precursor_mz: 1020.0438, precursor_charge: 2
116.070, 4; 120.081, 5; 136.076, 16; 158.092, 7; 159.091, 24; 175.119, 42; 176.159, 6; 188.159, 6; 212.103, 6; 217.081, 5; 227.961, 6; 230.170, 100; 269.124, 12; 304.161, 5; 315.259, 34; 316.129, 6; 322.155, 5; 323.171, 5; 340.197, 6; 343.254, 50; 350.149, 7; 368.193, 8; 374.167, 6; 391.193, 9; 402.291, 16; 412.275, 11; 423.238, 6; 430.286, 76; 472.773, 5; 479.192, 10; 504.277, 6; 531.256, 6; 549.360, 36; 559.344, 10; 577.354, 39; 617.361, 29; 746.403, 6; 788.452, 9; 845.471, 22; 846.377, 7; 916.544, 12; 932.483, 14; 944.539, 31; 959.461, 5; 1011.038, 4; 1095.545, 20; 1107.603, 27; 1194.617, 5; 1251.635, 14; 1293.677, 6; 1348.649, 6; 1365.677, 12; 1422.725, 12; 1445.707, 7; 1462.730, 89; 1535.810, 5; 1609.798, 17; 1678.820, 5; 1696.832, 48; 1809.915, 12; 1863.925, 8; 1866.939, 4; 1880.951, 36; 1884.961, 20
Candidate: (tmt)-LSFPNGVYWELLSER [high]
Mods: a TMT 6/10/11-plex tag on the N-terminus
Precursor mass error: +0.2 ppm
Explained intensity: 87%
Backbone bonds with an ion: 14 of 14
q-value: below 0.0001
Protein match: LD30155p (lost, Q9VN21)
Position in protein: 242-256
Species: Drosophila melanogaster
Order taken from the database: none
Peak identities:
whole tag: 230.17
y12: 1462.73
b2: 430.29
b1: 343.25
y14: 1696.83
y1: 175.12
b3: 577.35
a3: 549.36
a1: 315.26
b7: 944.54
y5: 617.36
b8: 1107.60
immonium W: 159.09
b6: 845.47
y8: 1095.55
y13: 1609.80
immonium Y: 136.08
a2: 402.29
y10: 1251.64
y7: 932.48
a7: 916.54
y11: 1365.68
internal-PNG: 269.12
b10: 1422.73
b2-H2O: 412.28
internal-YWE: 479.19
b3-H2O: 559.34
y3: 391.19
b5: 788.45
internal-PNGV: 368.19
internal-YW: 350.15
y1-NH3: 158.09
y12-NH3: 1445.71
internal-WE: 316.13
y3-NH3: 374.17
y6: 746.40
b9: 1293.68
y11-NH3: 1348.65
internal-PN: 212.10
y4: 504.28
internal-PNGVY: 531.26
internal-SE: 217.08
immonium F: 120.08
y9: 1194.62
b11: 1535.81
internal-YW-CO: 322.16
y14-H2O: 1678.82
y2: 304.16
parent-H2O++: 1011.04

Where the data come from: Source species: Drosophila melanogaster. Sample conditions: material: embryos; time: 18-24 h after egg laying; extract: anti-HA immunoprecipitation; mixed conditions: BRWD3-HA IP and Oregon-R control IP, 3 replicates each. enzyme=trypsin. The measurements used Orbitrap Fusion as the mass spectrometer and HCD for fragmentation.